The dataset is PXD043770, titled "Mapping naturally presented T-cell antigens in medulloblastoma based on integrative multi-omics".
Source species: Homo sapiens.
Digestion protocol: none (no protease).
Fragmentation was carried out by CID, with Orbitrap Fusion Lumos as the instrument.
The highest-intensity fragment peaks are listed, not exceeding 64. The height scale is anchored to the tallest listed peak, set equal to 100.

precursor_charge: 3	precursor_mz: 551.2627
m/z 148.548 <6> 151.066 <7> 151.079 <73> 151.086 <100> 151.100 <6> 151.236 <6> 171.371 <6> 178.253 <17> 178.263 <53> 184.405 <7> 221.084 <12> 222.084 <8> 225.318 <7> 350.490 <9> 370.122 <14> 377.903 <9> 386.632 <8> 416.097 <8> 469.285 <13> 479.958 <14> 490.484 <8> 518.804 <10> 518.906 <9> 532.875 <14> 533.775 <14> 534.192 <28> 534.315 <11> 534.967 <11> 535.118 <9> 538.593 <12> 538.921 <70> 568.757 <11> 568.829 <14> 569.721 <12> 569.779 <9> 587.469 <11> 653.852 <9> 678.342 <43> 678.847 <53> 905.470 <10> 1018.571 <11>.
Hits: no peptide assigned
Precursor neutral mass: 1650.766 Da